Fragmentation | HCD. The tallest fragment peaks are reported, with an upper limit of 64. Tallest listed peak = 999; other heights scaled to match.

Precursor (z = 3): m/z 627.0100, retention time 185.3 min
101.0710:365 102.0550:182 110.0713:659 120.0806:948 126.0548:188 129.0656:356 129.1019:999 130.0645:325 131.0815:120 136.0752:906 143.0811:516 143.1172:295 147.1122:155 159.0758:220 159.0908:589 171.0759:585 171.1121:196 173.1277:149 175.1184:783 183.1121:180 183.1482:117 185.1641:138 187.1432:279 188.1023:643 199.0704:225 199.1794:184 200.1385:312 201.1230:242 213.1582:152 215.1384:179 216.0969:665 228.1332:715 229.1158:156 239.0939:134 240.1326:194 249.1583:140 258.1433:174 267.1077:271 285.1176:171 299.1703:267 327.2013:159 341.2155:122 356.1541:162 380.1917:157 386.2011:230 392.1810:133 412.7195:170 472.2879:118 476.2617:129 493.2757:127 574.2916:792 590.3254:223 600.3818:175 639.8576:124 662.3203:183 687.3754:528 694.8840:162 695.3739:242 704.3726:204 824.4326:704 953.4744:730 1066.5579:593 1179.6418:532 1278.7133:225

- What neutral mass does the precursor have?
  (m/z − 1.00728) × 3 = 1878.008 Da.

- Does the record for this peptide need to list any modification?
  No, there is none to report.

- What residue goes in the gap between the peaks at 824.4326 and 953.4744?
  For a gap of 129.0418, the match is glutamate (E), with residue mass 129.0426.

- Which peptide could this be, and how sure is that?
  1. NTSAVQVLIEHIGNLDR - 90%

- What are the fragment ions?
  101.0710  immonium Q
102.0550  immonium E
110.0713  immonium H
131.0815  internal-SA-CO
143.1172  internal-AV-CO
159.0758  internal-SA
171.1121  internal-AV
175.1184  y1
185.1641  internal-VL-CO
188.1023  a2
199.0704  b2-NH3
200.1385  internal-VQ-CO
201.1230  internal-LD-CO
213.1582  internal-VL
216.0969  b2
228.1332  internal-VQ
229.1158  internal-LD
240.1326  internal-SAV-H2O
258.1433  internal-SAV
267.1077  internal-EH
285.1176  b3-H2O
299.1703  internal-AVQ
327.2013  internal-VQV
341.2155  internal-QVL
356.1541  b4-H2O
380.1917  internal-IEH
386.2011  y3-NH3
412.7195  y7++
493.2757  internal-LIEH
574.2916  y5
590.3254  y10++
639.8576  y11++
687.3754  y6
694.8840  y12-H2O++
695.3739  y12-NH3++
824.4326  y7
953.4744  y8
1066.5579  y9
1179.6418  y10
1278.7133  y11

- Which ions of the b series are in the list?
  b2.

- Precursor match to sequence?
  m/z calculated: 627.0059. Resulting error: +6.5 ppm.

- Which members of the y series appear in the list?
  y1, y5, y6, y7, y8, y9, y10 and y11.

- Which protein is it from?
  Clathrin heavy chain 1 (CLTC, Q00610), residues 1078 to 1094.